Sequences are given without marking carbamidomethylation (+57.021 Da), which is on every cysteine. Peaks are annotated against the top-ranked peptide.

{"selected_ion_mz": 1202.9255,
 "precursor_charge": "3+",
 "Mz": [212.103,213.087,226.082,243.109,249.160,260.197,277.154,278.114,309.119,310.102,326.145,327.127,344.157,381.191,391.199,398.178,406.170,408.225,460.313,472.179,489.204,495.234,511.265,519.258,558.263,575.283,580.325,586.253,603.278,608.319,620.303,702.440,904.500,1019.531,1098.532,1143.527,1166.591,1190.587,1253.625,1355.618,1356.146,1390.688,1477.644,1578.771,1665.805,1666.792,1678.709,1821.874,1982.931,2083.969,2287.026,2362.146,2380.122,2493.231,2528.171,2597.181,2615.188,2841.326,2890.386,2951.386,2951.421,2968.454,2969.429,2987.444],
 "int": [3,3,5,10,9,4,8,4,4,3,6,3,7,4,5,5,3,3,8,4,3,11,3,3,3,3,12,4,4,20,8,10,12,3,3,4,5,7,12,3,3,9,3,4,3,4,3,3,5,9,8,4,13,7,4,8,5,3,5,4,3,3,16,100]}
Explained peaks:
260.20	y2+ +LK
460.31	y4+ +SL
702.44	y6+ +LE
904.50	y8+ +SD
1019.53	y9+ +D
1166.59	y10+ +F
1253.63	y11+ +S
1390.69	y12+ +H
1578.77	y14+ +ST
1665.81	y15+ +S
1098.53	y20++
2380.12	y22+ +PS
1190.59	y22++
2493.23	y23+ +L
2890.39	y26+ +PWN
2987.44	y27+ +P
277.15	b2+ +LY
391.20	b3+ +N
519.26	b4+ +Q
620.30	b5+ +T
575.28	y10-NH3++
2362.15	y22-H2O+
2969.43	y27-H2O+
603.28	b5-NH3+
249.16	a2+
243.11	internal NQ
278.11	internal YN
326.15	internal STH
344.16	internal NQT
381.19	internal PPW
406.17	internal YNQ
495.23	internal PPWN
511.27	internal PWNL
608.32	internal PPWNL
Rank 1: LYNQTPPWNLPSTLSTQSSTHSFDSDLESLLK
Assignment confidence: 0.99
Lower-ranked matches: n/a
Monoisotopic mass: 3605.7526 Da
Error: +0.6 ppm
Intensity explained: 72%
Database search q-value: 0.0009
Precursor neutral mass: 3605.755 Da
Order not shown by the fragments: L1-Y2, P7-N9, P11-S12, T13-Q17, S19-T20, S25-D26, L27-E28, S29-L30, L31-K32

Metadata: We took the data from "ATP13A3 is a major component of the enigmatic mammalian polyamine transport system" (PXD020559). Material from Cricetulus griseus was analysed. Experimental condition: strain: CHO cells; material: cells; extract: membrane fraction. Peptides were produced with trypsin as the protease. Data were collected on Q Exactive HF. These are deconvoluted peaks, so an ion of higher charge, the precursor included, can appear at its 1+ m/z.